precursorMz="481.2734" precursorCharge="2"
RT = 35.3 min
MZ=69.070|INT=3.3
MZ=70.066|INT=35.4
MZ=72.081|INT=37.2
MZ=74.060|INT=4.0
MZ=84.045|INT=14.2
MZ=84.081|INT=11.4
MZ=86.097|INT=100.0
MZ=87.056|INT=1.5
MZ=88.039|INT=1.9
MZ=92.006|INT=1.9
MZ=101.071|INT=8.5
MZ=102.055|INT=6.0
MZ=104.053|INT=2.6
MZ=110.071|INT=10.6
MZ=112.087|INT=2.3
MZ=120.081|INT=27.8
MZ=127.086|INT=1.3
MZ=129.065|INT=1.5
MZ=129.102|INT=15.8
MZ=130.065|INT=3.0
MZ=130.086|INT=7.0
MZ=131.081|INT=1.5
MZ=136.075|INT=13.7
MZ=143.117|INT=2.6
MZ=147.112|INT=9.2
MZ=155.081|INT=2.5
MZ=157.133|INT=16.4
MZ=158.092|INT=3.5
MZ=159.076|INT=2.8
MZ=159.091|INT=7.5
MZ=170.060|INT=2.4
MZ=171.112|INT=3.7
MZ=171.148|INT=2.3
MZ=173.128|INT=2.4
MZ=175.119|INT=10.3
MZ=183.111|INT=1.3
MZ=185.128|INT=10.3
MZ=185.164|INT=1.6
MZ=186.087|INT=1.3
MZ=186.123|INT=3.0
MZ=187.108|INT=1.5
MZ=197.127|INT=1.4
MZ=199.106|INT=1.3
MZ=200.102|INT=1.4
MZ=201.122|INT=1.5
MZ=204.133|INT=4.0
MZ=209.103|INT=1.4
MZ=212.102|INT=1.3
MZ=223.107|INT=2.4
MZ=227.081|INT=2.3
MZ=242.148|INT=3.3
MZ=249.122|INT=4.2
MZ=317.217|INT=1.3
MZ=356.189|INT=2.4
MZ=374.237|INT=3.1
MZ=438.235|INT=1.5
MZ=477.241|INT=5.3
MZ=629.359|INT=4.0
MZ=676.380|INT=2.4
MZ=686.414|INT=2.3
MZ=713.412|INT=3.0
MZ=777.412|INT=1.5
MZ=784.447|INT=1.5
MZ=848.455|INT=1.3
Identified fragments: immonium L/I = 86.10; a2+ = 157.13; y1-H2O+ = 129.10; immonium E-H2O = 84.05; immonium K-NH3 = 84.08; b2+ = 185.13; y1+ = 147.11; immonium Q = 101.07; y1-NH3+ = 130.09; immonium E = 102.06; immonium M = 104.05; y6+ = 777.41; y7+ = 848.46
Proposed peptide: IALQM(ox)IEK
Match confidence: 90%
Lower-ranked matches: nothing close
Calculated monoisotopic mass: 960.5314 Da
Matched intensity: 45%
Backbone bonds with an ion: 3 of 7
Protein: Tryptophan synthase beta chain-like PALP domain-containing protein (PANT1444_LOCUS11588, A0A7S0EPT2)
Stretches of unproven order: L3-E7

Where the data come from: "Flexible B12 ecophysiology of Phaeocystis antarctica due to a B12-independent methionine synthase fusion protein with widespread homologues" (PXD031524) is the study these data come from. The sample is from Phaeocystis antarctica. The study examines how the Antarctic haptophyte Phaeocystis antarctica responds to a matrix of iron and vitamin B12 conditions, testing whether it requires B12. Cultures were analysed by label-free shotgun proteomics with proteogenomics, which detected a B12-independent methionine synthase fusion protein (MetE-fusion). Tryptic digests of culture proteins; trap and C18 reverse-phase nano-LC (140 min gradient) on a Q Exactive Orbitrap, data-dependent top-10 MS2, label-free. Protease used: trypsin. Instrument of acquisition: Q Exactive.